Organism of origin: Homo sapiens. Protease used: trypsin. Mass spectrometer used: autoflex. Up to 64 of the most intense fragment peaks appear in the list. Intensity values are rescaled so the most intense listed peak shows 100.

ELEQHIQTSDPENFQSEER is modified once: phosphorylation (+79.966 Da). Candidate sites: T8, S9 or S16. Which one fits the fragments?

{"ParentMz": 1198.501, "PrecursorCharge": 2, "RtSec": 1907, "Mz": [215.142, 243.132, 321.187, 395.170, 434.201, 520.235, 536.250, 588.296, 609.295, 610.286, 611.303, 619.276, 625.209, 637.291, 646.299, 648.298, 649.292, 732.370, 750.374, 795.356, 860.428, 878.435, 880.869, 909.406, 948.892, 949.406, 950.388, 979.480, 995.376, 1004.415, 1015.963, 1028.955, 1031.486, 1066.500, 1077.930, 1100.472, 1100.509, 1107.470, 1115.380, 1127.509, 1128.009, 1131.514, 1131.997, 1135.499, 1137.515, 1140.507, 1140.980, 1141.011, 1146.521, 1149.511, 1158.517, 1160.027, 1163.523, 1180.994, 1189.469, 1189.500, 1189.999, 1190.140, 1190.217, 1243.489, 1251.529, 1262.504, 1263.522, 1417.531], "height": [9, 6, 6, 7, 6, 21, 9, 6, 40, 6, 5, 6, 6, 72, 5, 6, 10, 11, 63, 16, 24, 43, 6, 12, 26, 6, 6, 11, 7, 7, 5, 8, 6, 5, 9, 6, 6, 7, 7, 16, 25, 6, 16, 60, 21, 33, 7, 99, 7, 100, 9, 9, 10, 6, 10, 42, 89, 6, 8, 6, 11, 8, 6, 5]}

It is on S9, making the peptide ELEQHIQTS[Phospho]DPENFQSEER. S9, not T8, is consistent with b8 at 979.480 and y11 at 1417.531. y4 at 520.235, y6 at 795.356 and y9 at 1135.499 can be matched with the modification on S9, but not with it on S16.

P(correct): 0.95
Fragment annotation: 215.142 a2, 243.132 b2, 520.235 y4, 609.295 a5, 619.276 b5-H2O, 637.291 b5, 648.298 y5, 732.370 b6-H2O, 750.374 b6, 795.356 y6, 860.428 b7-H2O, 878.435 b7, 909.406 y7, 948.892 y15 2+, 979.480 b8, 1004.415 y16-NH3 2+, 1135.499 y9, 1149.511 prec-H3PO4 2+, 1163.523 b10-H3PO4, 1189.500 prec-H2O 2+, 1189.999 prec-NH3 2+, 1243.489 b10-H2O, 1417.531 y11